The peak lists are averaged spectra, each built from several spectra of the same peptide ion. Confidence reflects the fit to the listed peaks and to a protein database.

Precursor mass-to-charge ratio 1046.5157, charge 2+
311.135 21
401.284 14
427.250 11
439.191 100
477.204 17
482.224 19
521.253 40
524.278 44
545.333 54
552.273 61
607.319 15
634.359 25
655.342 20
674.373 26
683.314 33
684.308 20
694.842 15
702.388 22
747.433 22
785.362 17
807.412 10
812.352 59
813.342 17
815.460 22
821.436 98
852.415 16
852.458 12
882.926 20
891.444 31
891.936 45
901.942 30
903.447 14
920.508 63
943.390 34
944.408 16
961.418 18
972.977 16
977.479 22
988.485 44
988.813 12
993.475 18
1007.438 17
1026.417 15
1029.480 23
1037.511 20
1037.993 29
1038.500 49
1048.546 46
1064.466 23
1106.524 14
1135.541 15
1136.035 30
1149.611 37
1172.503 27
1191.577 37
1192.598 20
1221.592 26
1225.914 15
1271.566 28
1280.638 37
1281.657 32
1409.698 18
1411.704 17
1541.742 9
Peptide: FYQIMEMTQVFEGSLIR
Confidence in the match: 0.99
Lower-ranked matches: -
PTMs: none; Elemental formula: C95H146N22O27S2; Explained intensity: 62%; Bond coverage: 13 of 16; Order not shown by the fragments: G13-S14, L15-R17
Peaks accounted for: 311.135 b2; 401.284 y3; 439.191 b3; 524.278 a4; 545.333 y5; 552.273 b4; 674.373 y6; 683.314 b5; 684.308 b5 M+1; 812.352 b6; 813.342 b6 M+1; 821.436 y7; 882.926 y15-17^2; 891.444 y15^2; 891.936 y15^2 M+1; 920.508 y8; 943.390 b7; 944.408 b7 M+1; 972.977 y16^2; 1026.417 b8-18; 1037.511 prec-18^2; 1037.993 prec-17^2; 1038.500 prec-17^2 M+1; 1048.546 y9; 1149.611 y10; 1172.503 b9; 1271.566 b10; 1280.638 y11; 1281.657 y11 M+1; 1409.698 y12

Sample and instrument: The material is from Zea mays. Tandem mass spectra were obtained by CID.